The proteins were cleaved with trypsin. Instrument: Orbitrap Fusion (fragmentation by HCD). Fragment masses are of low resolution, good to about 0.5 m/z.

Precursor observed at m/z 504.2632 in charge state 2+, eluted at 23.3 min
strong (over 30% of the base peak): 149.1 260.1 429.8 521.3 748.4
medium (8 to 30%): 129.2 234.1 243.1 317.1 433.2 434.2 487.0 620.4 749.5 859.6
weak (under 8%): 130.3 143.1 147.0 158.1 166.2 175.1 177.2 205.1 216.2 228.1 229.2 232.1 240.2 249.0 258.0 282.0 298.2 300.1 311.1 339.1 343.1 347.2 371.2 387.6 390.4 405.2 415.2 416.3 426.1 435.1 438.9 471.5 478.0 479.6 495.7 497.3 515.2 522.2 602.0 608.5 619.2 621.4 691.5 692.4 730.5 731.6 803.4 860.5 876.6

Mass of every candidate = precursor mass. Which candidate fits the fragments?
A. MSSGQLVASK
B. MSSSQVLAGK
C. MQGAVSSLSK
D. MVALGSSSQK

C. Totals of matched b and y ions: 4 for A, 6 for B, 14 for C and 4 for D.

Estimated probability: 99%
Explained peaks: 129.2 is y1-H2O, 147.0 is y1, 216.2 is y2-H2O, 232.1 is a2, 234.1 is y2, 243.1 is b2-NH3, 260.1 is b2, 300.1 is b3-NH3, 317.1 is b3, 347.2 is y3, 371.2 is b4-NH3, 429.8 is y9-H2O^2, 434.2 is y4, 435.1 is y4 isotope, 521.3 is y5, 522.2 is y5 isotope, 620.4 is y6, 621.4 is y6 isotope, 748.4 is y8, 749.5 is y8 isotope